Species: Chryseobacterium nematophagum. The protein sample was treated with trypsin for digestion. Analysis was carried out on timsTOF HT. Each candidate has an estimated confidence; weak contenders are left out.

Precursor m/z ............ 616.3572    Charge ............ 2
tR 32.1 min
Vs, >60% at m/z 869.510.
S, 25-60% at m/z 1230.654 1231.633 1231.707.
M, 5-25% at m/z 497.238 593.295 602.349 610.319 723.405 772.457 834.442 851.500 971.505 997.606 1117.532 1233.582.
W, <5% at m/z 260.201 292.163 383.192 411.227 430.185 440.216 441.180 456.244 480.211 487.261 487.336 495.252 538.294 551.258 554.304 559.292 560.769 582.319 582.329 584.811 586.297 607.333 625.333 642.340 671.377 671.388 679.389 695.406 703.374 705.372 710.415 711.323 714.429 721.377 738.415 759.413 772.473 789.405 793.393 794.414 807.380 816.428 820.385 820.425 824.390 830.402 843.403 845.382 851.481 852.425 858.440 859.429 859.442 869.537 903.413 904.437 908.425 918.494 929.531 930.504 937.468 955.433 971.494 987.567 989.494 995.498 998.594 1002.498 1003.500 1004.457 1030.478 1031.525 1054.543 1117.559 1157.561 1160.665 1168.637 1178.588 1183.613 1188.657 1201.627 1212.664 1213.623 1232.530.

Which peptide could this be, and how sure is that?
AYKPGLDNIIK - 99%

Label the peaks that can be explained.
- y8, 869.510
- parent, 1231.707
- y9, 997.606
- internal-PGLDNI, 610.319
- y8-H2O, 851.500
- y7, 772.457
- internal-PGLDN, 497.238
- y5, 602.349
- internal-PGLD, 383.192
- b8, 859.429
- internal-LDNI, 456.244
- y10, 1160.665
- y2, 260.201
Likely interfering peptide: LM(ox)HYFLTYK/2 at m/z 616.31, with y3 411.227, y5 671.377, y6 834.442, y7 971.494